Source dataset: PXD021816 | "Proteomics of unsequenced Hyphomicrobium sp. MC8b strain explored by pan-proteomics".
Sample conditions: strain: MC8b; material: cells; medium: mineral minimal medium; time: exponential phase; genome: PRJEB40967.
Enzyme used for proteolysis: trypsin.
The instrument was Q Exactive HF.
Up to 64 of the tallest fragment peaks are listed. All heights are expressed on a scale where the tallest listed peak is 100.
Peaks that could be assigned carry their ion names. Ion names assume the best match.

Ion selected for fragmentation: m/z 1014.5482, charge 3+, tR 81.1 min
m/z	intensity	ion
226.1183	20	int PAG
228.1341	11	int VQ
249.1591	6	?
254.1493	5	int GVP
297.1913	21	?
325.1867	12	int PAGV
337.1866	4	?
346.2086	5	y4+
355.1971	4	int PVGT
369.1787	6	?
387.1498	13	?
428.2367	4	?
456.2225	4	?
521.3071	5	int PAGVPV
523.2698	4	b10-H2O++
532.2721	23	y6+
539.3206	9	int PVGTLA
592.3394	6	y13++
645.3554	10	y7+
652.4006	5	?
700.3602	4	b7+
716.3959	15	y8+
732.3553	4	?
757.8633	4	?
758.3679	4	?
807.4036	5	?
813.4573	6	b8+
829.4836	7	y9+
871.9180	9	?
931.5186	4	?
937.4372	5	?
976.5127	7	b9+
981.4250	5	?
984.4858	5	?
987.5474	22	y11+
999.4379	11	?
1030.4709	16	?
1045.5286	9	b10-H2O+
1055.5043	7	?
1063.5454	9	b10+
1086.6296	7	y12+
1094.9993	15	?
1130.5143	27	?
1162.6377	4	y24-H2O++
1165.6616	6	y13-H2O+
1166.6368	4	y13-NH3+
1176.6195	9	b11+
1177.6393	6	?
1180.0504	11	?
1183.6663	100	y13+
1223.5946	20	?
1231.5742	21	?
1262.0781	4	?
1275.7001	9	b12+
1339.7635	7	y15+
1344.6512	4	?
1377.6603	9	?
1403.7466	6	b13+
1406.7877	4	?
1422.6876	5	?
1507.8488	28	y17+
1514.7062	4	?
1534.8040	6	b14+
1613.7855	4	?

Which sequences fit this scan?
ALKGQDSLYSIVQMPAGVPVGTLAIGEAGAK (0.99)

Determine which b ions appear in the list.
b7, b8, b9, b10, b11, b12, b13 and b14.

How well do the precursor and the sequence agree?
-1.3 ppm, based on a calculated m/z of 1014.5495.

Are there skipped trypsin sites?
Missed sites: 1, after K3.

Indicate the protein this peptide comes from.
N5-carboxyaminoimidazole ribonucleotide mutase (purE, A0A1I7MV96, Hyphomicrobium facile), residues 95 to 125 (other genes whose proteins hold it: 1).